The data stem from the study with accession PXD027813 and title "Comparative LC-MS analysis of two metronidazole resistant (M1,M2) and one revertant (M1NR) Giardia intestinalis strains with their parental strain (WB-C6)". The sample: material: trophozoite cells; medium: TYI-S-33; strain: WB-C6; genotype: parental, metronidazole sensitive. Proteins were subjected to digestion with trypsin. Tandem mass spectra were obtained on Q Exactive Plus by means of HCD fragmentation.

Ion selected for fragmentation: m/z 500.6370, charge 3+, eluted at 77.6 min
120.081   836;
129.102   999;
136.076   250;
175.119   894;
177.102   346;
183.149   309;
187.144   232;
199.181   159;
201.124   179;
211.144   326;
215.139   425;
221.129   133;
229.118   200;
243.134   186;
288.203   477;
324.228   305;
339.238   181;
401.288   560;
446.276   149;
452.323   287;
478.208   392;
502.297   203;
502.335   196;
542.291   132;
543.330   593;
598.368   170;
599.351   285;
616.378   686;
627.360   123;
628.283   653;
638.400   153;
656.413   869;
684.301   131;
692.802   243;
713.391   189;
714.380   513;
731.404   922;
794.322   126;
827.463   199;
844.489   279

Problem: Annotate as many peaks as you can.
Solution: immonium F at 120.081; y1 at 175.119; a2 at 177.102; internal PI-CO at 183.149; internal TI-CO at 187.144; internal LD-CO at 201.124; internal PI at 211.144; internal TI at 215.139; internal LD at 229.118; y2 at 288.203; internal PIL at 324.228; internal KPI at 339.238; y3 at 401.288; internal KPIL at 452.323; y4 at 502.335; b5 at 543.330; y5-H2O at 598.368; y5-NH3 at 599.351; y5 at 616.378; b6-H2O at 638.400; b6 at 656.413; y6-H2O at 713.391; y6-NH3 at 714.380; y6 at 731.404; y7-NH3 at 827.463; y7 at 844.489

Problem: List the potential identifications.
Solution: GFKPILLDNTIIR
Certainty: 99%

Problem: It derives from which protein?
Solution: Uncharacterized protein (GL50803_0094463, A8BAA3, Giardia intestinalis), residues 85 to 97.

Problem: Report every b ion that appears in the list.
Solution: b5 and b6.

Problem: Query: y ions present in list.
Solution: y1, y2, y3, y4, y5, y6 and y7.

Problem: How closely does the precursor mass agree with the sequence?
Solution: +1.3 ppm, based on a calculated m/z of 500.6363.